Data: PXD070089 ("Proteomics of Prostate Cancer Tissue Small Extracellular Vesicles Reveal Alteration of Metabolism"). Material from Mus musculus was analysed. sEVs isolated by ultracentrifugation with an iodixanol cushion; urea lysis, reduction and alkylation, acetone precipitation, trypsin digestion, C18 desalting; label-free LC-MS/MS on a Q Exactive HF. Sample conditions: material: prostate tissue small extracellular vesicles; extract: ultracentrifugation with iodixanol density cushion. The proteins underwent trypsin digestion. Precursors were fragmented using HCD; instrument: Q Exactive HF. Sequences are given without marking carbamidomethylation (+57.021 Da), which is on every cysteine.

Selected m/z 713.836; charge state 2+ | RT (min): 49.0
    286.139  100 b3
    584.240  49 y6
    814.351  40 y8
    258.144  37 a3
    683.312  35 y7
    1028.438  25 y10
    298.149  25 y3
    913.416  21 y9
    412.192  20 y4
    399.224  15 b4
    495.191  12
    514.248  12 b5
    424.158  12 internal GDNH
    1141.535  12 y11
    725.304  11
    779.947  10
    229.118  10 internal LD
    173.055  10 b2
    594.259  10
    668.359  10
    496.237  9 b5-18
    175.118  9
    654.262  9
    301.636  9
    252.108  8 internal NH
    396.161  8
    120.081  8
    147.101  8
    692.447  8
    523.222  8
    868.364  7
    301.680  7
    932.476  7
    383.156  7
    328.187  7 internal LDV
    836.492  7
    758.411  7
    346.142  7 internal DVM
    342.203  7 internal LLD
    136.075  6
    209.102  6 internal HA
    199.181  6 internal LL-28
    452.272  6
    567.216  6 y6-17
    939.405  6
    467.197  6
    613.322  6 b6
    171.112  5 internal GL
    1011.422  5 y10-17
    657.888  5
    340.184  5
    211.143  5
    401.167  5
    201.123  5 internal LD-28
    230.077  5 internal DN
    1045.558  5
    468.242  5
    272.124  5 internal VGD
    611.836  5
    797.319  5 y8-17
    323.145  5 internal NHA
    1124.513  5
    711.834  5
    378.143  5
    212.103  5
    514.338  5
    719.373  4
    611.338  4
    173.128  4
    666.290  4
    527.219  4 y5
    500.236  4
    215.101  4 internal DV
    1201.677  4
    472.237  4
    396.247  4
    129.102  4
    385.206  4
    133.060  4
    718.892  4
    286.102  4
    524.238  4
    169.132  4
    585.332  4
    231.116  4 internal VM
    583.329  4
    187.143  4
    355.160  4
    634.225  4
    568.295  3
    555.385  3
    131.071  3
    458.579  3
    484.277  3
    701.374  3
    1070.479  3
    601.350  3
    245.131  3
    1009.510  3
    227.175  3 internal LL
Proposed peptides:
1. DGLLDVMVGDNHAA (99%)
Intensity explained: 60%
Backbone bonds with an ion: 10 of 13
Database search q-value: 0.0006
From protein: Mucin-2 (Fcgbpl1, E9PVG8)
Location: 2529-2542
Protein's organism: Mus musculus
Observed mass: 1425.657 Da